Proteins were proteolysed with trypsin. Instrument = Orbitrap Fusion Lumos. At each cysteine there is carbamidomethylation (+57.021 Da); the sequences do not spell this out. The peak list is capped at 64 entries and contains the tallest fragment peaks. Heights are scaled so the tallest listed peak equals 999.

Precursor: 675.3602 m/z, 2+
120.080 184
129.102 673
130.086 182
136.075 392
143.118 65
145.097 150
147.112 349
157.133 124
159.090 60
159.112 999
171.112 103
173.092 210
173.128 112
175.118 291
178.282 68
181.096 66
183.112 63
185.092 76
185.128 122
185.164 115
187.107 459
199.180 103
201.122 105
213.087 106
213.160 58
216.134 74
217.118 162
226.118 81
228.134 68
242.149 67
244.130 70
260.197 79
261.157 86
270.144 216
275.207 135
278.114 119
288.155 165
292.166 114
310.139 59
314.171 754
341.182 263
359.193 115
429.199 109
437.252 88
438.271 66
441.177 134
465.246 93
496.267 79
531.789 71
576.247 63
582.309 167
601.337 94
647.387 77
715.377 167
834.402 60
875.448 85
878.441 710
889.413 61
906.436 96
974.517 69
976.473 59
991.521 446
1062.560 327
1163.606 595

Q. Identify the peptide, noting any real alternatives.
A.
#1 SVTAIYNYYKK (0.99)

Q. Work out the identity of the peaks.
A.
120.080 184 ?
129.102 673 y1-H2O
130.086 182 y1-NH3
136.075 392 Imm-Y
143.118 65 ?
145.097 150 int TA-CO
147.112 349 y1
157.133 124 int AI-CO
159.090 60 ?
159.112 999 a2
171.112 103 ?
173.092 210 int TA
173.128 112 int VT-CO
175.118 291 ?
178.282 68 ?
181.096 66 ?
183.112 63 int VT-H2O
185.092 76 ?
185.128 122 int AI
185.164 115 ?
187.107 459 b2
199.180 103 ?
201.122 105 int VT
213.087 106 ?
213.160 58 ?
216.134 74 ?
217.118 162 ?
226.118 81 ?
228.134 68 ?
242.149 67 ?
244.130 70 ?
260.197 79 ?
261.157 86 ?
270.144 216 b3-H2O
275.207 135 y2
278.114 119 int YN
288.155 165 b3
292.166 114 int YK
310.139 59 ?
314.171 754 ?
341.182 263 b4-H2O
359.193 115 b4
429.199 109 ?
437.252 88 ?
438.271 66 y3
441.177 134 int YNY
465.246 93 ?
496.267 79 y7^2+
531.789 71 y8^2+
576.247 63 ?
582.309 167 y9^2+
601.337 94 y4
647.387 77 ?
715.377 167 y5
834.402 60 ?
875.448 85 ?
878.441 710 y6
889.413 61 ?
906.436 96 ?
974.517 69 ?
976.473 59 ?
991.521 446 y7
1062.560 327 y8
1163.606 595 y9